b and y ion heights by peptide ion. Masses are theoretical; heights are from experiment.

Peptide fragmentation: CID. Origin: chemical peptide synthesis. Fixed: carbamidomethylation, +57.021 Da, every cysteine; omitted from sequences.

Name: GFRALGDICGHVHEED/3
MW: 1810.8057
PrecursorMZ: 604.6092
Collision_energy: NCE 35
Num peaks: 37
181.103 9 b3(2+)
205.097 18 b2
263.087 40 y2
273.163 20 b5(2+)
359.188 22 b7(2+)
361.198 54 b3
383.162 44 y6(2+)
392.130 105 y3
411.672 83 y7(2+)
415.730 49 b8(2+)
432.235 57 b4
491.688 197 y8(2+)
495.745 99 b9(2+)
524.256 97 b10(2+)
529.189 574 y4
548.230 733 y9(2+)
592.785 999 b11(2+)
628.257 170 y5
634.254 60 y11(2+)
642.319 238 b12(2+)
710.849 884 b13(2+)
717.368 774 b7
726.315 60 y13(2+)
765.316 105 y6
775.370 874 b14(2+)
804.365 344 y14(2+)
822.338 290 y7
830.452 252 b8
839.891 121 b15(2+)
982.368 125 y8
990.483 34 b9
1047.504 37 b10
1095.452 12 y9
1184.563 13 b11
1210.479 2 y10
1267.501 10 y11
1283.631 17 b12

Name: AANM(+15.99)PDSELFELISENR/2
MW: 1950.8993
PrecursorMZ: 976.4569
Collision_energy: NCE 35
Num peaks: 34
289.162 74 y2
404.160 215 b4
418.204 65 y3
501.213 6 b5
504.261 8 y8(2+)
505.237 999 y4
616.240 56 b6
618.321 461 y5
625.325 13 y10(2+)
703.272 32 b7
726.354 9 y12(2+)
731.405 442 y6
774.881 45 y13(2+)
832.314 115 b8
848.398 161 y14(2+)
860.447 384 y7
905.420 221 y15(2+)
940.938 58 y16(2+)
945.398 360 b9
1007.516 491 y8
1092.467 122 b10
1120.600 284 y9
1221.509 193 b11
1249.642 135 y10
1334.593 329 b12
1336.674 213 y11
1447.677 590 b13
1451.701 30 y12
1534.709 44 b14
1548.754 996 y13
1663.752 40 b15
1695.789 30 y14
1777.795 26 b16
1809.832 6 y15

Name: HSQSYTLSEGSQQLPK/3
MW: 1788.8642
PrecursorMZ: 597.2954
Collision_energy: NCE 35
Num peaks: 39
177.082 1 b3(2+)
225.098 3 b2
243.158 7 y4(2+)
244.166 227 y2
302.130 4 b5(2+)
307.187 4 y5(2+)
350.703 10 y6(2+)
353.157 11 b3
357.250 61 y3
379.214 15 y7(2+)
409.196 41 b7(2+)
440.189 10 b4
443.735 67 y8(2+)
452.712 49 b8(2+)
485.308 53 y4
487.251 70 y9(2+)
517.233 46 b9(2+)
543.793 38 y10(2+)
545.744 29 b10(2+)
589.260 130 b11(2+)
603.252 24 b5
613.367 26 y5
700.399 47 y6
704.300 28 b6
717.318 144 b13(2+)
719.365 16 y13(2+)
757.420 141 y7
773.860 999 b14(2+)
783.394 8 y14(2+)
817.384 80 b7
822.387 46 b15(2+)
826.910 4 y15(2+)
886.463 36 y8
904.416 12 b8
973.495 34 y9
1033.458 20 b9
1086.579 4 y10
1090.480 3 b10
1305.571 1 b12

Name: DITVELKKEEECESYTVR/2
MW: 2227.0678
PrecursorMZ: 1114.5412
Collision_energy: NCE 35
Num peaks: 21
330.166 94 b3
375.235 123 y3
429.234 90 b4
538.298 187 y4
558.277 403 b5
593.322 12 b10(2+)
625.330 658 y5
651.269 6 y10(2+)
671.361 219 b6
754.373 226 y6
799.456 51 b7
802.380 24 b13(2+)
845.896 7 b14(2+)
914.404 999 y7
927.427 391 b15(2+)
927.551 391 b8
949.962 60 y15(2+)
977.951 14 b16(2+)
1027.485 152 b17(2+)
1043.446 738 y8
1056.594 346 b9

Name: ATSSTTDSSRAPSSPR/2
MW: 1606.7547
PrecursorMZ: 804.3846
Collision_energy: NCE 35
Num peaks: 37
260.124 1 b3
272.172 42 y2
347.156 2 b4
359.204 21 y3
429.233 17 y8(2+)
446.236 31 y4
448.204 12 b5
472.749 999 y9(2+)
530.263 47 y10(2+)
543.289 335 y5
549.251 5 b6
580.786 31 y11(2+)
581.770 7 b12(2+)
614.326 308 y6
625.286 10 b13(2+)
631.310 27 y12(2+)
664.278 35 b7
668.802 1 b14(2+)
674.826 43 y13(2+)
717.329 7 b15(2+)
718.342 59 y14(2+)
751.310 39 b8
768.866 31 y15(2+)
770.427 13 y7
838.342 9 b9
857.459 30 y8
944.491 123 y9
994.444 196 b10
1059.518 15 y10
1065.481 130 b11
1160.565 11 y11
1162.533 5 b12
1249.566 45 b13
1261.613 2 y12
1336.598 100 b14
1433.650 26 b15
1435.677 7 y14

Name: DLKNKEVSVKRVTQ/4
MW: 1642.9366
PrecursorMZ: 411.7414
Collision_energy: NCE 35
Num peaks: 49
147.076 71 y1
179.110 1 b3(2+)
200.455 5 b5(3+)
211.134 14 y5(3+)
229.118 60 b2
236.132 5 b4(2+)
243.469 20 b6(3+)
244.157 13 y6(3+)
248.124 12 y2
252.150 5 y4(2+)
273.168 5 y7(3+)
276.492 11 b7(3+)
300.179 20 b5(2+)
305.503 11 b8(3+)
306.191 6 y8(3+)
316.198 39 y5(2+)
347.193 53 y3
349.205 29 y9(3+)
357.213 64 b3
364.701 146 b6(2+)
365.732 25 y6(2+)
381.224 13 b10(3+)
391.903 165 y10(3+)
429.917 130 y11(3+)
433.258 35 b11(3+)
457.751 78 b8(2+)
458.782 487 y8(2+)
471.256 68 b4
472.616 999 y12(3+)
499.963 221 b13(3+)
503.294 107 y4
507.285 36 b9(2+)
523.304 269 y9(2+)
571.332 18 b10(2+)
587.351 18 y10(2+)
599.351 78 b5
631.389 37 y5
644.373 72 y11(2+)
649.383 7 b11(2+)
698.917 3 b12(2+)
708.420 5 y12(2+)
728.394 12 b6
730.457 8 y6
749.441 2 b13(2+)
764.962 2 y13(2+)
817.489 3 y7
827.462 2 b7
914.494 3 b8
916.557 2 y8

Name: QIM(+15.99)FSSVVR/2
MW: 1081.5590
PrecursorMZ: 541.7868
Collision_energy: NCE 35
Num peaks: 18
175.119 165 y1
242.150 91 b2
274.164 316 y5(2+)
274.187 316 y2
373.256 394 y3
389.185 141 b3
421.215 542 y7(2+)
460.288 659 y4
477.758 165 y8(2+)
536.254 23 b4
547.320 734 y5
623.286 33 b5
694.388 999 y6
710.318 23 b6
809.386 26 b7
841.424 477 y7
908.455 33 b8
954.508 112 y8

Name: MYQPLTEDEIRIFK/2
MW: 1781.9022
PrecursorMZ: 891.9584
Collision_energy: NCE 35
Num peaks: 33
294.181 42 y2
295.111 59 b2
407.265 29 y3
423.170 164 b3
520.222 18 b4
525.285 14 y8(2+)
563.366 142 y4
575.809 26 y9(2+)
632.351 15 y10(2+)
633.307 35 b5
676.450 114 y5
680.877 720 y11(2+)
688.829 26 b11(2+)
734.354 33 b6
744.906 154 y12(2+)
745.371 154 b12(2+)
805.493 228 y6
818.906 51 b13(2+)
826.438 103 y13(2+)
863.397 84 b7
920.520 157 y7
978.424 47 b8
1049.563 141 y8
1107.466 29 b9
1150.610 246 y9
1220.550 24 b10
1263.694 53 y10
1360.747 999 y11
1376.651 48 b11
1488.806 20 y12
1489.736 94 b12
1636.804 66 b13
1651.869 2 y13

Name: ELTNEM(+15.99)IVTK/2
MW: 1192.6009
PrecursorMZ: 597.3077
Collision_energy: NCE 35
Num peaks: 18
243.134 96 b2
248.160 701 y2
304.178 4 y5(2+)
344.182 29 b3
347.229 512 y3
425.721 113 y7(2+)
460.313 333 y4
476.244 999 y8(2+)
532.786 42 y9(2+)
607.348 598 y5
734.303 33 b6
736.391 436 y6
847.387 56 b7
850.434 420 y7
946.455 119 b8
951.482 509 y8
1047.503 56 b9
1064.566 6 y9

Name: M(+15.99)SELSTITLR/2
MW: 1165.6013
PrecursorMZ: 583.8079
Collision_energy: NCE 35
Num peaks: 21
175.119 78 y1
235.075 305 b2
288.203 102 y2
302.195 7 y5(2+)
345.711 19 y6(2+)
364.117 431 b3
389.251 563 y3
402.253 23 y7(2+)
477.201 405 b4
502.335 255 y4
510.290 60 y9(2+)
564.233 117 b5
603.382 301 y5
665.281 28 b6
690.414 999 y6
778.365 124 b7
803.499 771 y7
879.413 54 b8
932.541 261 y8
992.497 67 b9
1019.573 304 y9

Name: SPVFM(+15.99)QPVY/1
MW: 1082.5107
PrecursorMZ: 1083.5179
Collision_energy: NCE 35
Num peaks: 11
378.202 67 y3
431.229 73 b4
506.261 114 y4
578.264 136 b5
653.296 80 y5
706.323 999 b6
800.365 133 y6
803.376 69 b7
899.433 25 y7
902.444 660 b8
996.486 21 y8

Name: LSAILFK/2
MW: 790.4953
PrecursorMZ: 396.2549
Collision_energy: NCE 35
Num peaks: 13
147.113 23 y1
201.123 377 b2
272.160 25 b3
294.181 69 y2
296.197 11 y5(2+)
339.713 3 y6(2+)
385.245 51 b4
407.265 119 y3
498.329 30 b5
520.349 129 y4
591.386 999 y5
645.397 26 b6
678.419 460 y6

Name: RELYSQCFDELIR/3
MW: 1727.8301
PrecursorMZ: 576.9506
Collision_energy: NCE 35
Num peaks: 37
175.119 135 y1
200.121 32 b3(2+)
201.147 77 y3(2+)
265.668 17 y4(2+)
281.653 25 b4(2+)
286.151 72 b2
288.203 314 y2
323.182 128 y5(2+)
325.169 47 b5(2+)
389.198 311 b6(2+)
396.716 380 y6(2+)
399.235 225 b3
401.287 251 y3
469.213 999 b7(2+)
476.731 420 y7(2+)
530.330 472 y4
540.761 552 y8(2+)
542.748 699 b8(2+)
562.298 777 b4
584.277 50 y9(2+)
600.261 273 b9(2+)
645.357 800 y5
649.330 194 b5
664.782 274 b10(2+)
721.324 656 b11(2+)
722.350 107 y11(2+)
777.389 681 b6
777.867 681 b12(2+)
786.872 37 y12(2+)
792.425 859 y6
937.420 144 b7
952.456 488 y7
1080.514 28 y8
1084.488 10 b8
1199.515 6 b9
1328.558 9 b10
1441.642 7 b11

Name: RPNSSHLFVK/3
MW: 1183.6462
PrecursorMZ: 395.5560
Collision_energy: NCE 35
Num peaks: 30
123.594 2 y2(2+)
147.113 238 y1
184.606 8 b3(2+)
197.128 32 y3(2+)
228.122 41 b4(2+)
246.181 82 y2
253.670 49 y4(2+)
254.161 157 b2
271.638 17 b5(2+)
322.200 304 y5(2+)
340.167 663 b6(2+)
365.716 84 y6(2+)
368.204 110 b3
393.250 3 y3
409.232 32 y7(2+)
455.236 152 b4
466.253 48 y8(2+)
470.243 999 b8(2+)
506.334 654 y4
514.780 84 y9(2+)
519.778 600 b9(2+)
542.268 364 b5
643.393 160 y5
679.327 237 b6
730.425 17 y6
792.411 67 b7
817.457 8 y7
931.500 3 y8
939.480 12 b8
1028.552 3 y9